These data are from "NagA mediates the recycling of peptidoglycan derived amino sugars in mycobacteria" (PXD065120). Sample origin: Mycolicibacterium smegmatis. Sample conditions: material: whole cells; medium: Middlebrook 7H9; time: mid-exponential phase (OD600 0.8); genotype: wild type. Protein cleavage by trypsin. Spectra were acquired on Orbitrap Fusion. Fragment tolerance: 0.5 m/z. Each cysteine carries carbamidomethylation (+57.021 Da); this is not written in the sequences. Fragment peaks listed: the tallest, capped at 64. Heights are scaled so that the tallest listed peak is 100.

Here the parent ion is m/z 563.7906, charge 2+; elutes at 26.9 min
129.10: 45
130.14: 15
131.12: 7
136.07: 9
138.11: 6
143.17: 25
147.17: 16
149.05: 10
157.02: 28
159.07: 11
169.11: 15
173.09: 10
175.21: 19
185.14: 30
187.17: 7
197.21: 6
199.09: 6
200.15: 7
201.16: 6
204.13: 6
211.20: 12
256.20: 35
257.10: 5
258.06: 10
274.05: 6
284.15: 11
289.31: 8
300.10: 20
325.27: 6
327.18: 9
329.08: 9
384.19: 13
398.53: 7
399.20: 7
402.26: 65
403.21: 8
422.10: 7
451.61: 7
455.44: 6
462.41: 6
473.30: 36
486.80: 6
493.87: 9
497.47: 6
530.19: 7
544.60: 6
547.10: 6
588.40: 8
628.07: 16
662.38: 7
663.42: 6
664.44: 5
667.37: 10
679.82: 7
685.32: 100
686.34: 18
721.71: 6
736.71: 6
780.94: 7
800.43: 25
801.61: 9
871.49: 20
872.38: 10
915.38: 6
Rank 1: AALADPDAPTGK
Conf.: secure, 99%
Mods: none | Formula: C48H79N13O18 | Precursor mass error: +0.0 ppm | Bond coverage: 9 of 11
Labelled peaks: 129.10 = y1-H2O; 143.17 = b2; 147.17 = y1; 187.17 = y2-NH3; 204.13 = y2; 256.20 = b3; 327.18 = b4; 384.19 = y4-H2O; 402.26 = y4; 403.21 = y4 13C; 473.30 = y5; 588.40 = y6; 667.37 = y7-H2O; 685.32 = y7; 686.34 = y7 13C; 800.43 = y8; 801.61 = y8 13C; 871.49 = y9; 872.38 = y9 13C